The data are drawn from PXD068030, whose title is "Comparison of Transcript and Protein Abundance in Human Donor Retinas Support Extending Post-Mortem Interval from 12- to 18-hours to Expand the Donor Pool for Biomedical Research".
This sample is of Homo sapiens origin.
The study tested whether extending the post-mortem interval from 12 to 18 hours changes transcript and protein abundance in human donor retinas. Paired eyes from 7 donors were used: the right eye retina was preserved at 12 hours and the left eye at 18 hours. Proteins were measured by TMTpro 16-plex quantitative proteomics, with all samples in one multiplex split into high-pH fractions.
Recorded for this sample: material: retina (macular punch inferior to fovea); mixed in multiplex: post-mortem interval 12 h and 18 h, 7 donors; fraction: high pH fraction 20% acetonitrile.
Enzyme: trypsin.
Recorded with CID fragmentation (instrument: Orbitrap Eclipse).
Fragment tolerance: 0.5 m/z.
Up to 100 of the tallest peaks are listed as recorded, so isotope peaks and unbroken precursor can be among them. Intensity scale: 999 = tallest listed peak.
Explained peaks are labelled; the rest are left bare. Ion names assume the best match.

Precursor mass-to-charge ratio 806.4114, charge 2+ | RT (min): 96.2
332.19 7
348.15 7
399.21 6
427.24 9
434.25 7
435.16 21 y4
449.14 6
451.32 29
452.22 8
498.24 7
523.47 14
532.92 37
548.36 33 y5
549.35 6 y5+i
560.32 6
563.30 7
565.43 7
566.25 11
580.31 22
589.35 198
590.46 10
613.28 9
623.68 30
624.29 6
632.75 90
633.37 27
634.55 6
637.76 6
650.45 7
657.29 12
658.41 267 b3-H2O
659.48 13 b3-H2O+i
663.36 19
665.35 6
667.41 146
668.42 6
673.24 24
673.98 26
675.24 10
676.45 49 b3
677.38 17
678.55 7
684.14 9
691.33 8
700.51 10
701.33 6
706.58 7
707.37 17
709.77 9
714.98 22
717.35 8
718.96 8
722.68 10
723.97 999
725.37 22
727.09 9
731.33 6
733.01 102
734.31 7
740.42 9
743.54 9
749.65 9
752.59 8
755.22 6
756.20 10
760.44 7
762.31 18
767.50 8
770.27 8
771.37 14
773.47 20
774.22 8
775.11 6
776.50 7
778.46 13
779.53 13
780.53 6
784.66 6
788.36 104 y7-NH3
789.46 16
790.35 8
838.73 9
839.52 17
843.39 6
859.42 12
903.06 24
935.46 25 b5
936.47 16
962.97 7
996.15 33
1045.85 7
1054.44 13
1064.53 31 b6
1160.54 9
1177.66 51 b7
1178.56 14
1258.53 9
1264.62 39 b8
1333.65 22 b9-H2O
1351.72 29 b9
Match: (tmtpro)-EELMQELSSLE (0.99)
Chemical formula: C62[13C]7H115N13[15N]2O26S
Theoretical neutral mass: 1610.8034 Da
Error: +3.0 ppm
Share of listed intensity explained: 22%
Cleavages seen: 6 of 10
Protein: Lys-63-specific deubiquitinase BRCC36 (BRCC3, P46736)
Residues: 306-316
Protein's organism: Homo sapiens
Neutral mass: 1610.808 Da
Stretches of unproven order: E1-L3, M4-Q5, L10-E11